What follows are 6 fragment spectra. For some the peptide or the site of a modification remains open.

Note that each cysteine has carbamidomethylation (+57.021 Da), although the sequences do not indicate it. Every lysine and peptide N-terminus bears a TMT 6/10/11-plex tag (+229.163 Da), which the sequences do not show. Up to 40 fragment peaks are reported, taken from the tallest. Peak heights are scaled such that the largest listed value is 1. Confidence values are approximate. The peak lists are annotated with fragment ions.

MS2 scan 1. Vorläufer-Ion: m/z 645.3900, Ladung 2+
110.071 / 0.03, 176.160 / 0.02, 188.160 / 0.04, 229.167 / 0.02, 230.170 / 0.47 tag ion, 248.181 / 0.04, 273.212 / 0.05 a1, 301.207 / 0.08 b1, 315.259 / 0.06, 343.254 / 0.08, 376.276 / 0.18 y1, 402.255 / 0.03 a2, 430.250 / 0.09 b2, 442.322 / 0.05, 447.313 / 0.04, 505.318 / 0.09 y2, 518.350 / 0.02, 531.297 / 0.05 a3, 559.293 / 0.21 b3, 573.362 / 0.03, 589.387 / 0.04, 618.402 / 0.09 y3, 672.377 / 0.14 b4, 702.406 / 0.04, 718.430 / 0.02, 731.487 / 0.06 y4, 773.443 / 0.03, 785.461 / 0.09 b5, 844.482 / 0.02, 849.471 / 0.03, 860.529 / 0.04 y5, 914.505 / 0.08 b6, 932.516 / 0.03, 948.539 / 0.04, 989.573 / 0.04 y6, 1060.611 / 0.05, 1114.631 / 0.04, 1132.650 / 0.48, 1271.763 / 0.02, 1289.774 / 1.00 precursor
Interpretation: AEEILEK, probability 0.90
Precursor error: +0.8 ppm; Cleavages seen: 6 of 6

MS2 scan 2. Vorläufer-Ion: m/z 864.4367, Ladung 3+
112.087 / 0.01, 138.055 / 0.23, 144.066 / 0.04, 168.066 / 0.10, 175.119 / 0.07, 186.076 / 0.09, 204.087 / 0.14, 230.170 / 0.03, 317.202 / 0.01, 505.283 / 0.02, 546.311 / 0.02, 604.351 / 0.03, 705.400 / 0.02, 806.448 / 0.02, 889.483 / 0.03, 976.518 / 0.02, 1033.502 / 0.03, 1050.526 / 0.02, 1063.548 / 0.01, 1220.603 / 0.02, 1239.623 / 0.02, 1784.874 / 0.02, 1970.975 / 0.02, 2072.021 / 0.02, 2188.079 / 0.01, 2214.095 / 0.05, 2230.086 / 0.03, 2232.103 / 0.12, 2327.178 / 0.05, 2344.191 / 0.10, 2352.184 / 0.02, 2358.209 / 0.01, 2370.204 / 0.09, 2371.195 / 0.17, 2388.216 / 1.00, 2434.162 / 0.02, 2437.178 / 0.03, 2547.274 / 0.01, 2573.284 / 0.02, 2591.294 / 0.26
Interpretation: unknown

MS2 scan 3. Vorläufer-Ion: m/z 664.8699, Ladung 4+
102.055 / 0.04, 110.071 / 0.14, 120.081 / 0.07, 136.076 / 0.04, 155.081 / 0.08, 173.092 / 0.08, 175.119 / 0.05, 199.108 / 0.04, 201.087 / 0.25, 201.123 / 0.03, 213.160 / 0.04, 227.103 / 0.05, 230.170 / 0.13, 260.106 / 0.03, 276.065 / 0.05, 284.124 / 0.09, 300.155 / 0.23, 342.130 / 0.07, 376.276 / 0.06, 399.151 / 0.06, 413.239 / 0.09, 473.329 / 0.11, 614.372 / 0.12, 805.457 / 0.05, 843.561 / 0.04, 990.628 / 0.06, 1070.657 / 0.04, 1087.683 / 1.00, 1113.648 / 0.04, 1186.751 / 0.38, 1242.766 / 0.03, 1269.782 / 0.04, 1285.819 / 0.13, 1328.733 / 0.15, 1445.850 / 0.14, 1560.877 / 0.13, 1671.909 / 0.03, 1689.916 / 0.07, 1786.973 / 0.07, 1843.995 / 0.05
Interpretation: none found

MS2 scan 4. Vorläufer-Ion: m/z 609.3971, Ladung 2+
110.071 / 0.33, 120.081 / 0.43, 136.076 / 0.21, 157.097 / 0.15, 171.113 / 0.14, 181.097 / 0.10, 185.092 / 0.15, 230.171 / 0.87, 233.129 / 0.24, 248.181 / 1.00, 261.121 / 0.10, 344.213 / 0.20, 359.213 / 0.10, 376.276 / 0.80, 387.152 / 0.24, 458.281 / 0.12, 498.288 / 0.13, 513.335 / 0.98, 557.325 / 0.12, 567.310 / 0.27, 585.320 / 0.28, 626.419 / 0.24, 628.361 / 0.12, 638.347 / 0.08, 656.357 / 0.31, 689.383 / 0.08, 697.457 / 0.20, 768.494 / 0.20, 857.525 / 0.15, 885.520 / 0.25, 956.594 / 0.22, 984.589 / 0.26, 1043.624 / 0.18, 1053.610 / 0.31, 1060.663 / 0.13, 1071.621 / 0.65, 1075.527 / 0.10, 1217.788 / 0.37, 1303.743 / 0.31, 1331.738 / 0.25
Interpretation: not identified

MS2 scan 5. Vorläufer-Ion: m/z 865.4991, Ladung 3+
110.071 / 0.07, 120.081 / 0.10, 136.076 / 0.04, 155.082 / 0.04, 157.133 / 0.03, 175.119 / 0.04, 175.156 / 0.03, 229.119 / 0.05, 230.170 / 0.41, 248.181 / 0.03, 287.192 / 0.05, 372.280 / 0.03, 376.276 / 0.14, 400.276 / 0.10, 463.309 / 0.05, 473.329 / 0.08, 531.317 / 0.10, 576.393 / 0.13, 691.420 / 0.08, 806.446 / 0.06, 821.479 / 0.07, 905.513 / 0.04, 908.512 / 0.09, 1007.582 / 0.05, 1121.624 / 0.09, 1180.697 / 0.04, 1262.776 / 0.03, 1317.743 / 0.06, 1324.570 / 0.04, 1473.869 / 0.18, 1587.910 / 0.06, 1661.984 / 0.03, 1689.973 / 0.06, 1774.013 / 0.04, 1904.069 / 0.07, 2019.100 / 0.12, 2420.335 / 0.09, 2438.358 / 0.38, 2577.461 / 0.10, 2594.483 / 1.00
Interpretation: unassigned

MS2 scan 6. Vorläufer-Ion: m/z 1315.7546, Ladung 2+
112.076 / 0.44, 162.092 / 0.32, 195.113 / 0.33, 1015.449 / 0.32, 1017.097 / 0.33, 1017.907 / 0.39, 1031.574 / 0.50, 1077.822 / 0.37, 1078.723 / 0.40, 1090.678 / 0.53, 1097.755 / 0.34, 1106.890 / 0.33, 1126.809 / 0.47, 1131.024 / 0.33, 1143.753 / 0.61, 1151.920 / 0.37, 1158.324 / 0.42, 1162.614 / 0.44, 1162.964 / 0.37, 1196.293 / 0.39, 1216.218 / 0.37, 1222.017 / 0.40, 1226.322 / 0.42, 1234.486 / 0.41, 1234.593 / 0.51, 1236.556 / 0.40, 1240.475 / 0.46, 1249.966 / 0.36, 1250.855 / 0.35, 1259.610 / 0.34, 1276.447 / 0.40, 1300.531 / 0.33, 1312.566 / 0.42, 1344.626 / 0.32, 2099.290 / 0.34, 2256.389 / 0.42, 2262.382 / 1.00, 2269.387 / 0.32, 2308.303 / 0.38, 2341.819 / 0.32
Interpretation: unknown

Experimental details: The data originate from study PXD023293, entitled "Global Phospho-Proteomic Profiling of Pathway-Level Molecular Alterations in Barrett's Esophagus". Species: Homo sapiens. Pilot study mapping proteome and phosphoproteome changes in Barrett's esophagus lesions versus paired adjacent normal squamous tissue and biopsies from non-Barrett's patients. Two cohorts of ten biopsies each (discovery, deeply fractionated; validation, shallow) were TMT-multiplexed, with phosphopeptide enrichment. Proteins were digested with trypsin. What were the spectra measured on? Q Exactive HF-X. The peak lists were processed by MaxQuant, which moves fragments of known charge to their 1+ m/z.